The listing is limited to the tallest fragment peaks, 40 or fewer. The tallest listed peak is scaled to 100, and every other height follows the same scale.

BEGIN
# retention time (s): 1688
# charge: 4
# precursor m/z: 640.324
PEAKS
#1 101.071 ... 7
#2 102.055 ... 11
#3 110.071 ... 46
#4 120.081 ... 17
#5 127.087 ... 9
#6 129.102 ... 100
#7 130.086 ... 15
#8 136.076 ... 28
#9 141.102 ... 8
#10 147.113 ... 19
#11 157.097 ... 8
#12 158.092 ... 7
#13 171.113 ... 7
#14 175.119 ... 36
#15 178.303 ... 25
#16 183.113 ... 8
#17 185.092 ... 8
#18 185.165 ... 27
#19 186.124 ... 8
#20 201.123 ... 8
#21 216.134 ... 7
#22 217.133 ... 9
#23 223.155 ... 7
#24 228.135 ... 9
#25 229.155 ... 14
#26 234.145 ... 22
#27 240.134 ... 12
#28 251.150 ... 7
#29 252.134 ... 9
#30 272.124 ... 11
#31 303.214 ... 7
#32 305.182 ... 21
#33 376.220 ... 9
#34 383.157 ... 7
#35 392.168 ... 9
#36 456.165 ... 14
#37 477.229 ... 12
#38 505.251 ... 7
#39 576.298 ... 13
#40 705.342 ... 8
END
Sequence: M(ox)GNHIANSPFKINVGEKEVGDASK, strong
Molecular formula: C109H176N32O37S; Explained intensity: 54%; Bond coverage: 7 of 23; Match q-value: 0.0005; Order not shown by the fragments: M1-H4, I5-K17, G20-D21
Identified fragments:
- immonium E, 102.06
- immonium H, 110.07
- immonium F, 120.08
- y1-18, 129.10
- y1-17, 130.09
- y1, 147.11
- y2-18, 216.13
- y2, 234.15
- int VGD, 272.12
- y3, 305.18
- b4-64, 392.17
- b4, 456.17
- y5, 477.23
- b5-64, 505.25
- y6, 576.30
- y7, 705.34

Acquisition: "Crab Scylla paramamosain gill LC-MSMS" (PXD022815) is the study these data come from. Organism(s): Scylla paramamosain. The protease here was trypsin. Recorded with HCD fragmentation (instrument: Orbitrap Fusion Lumos).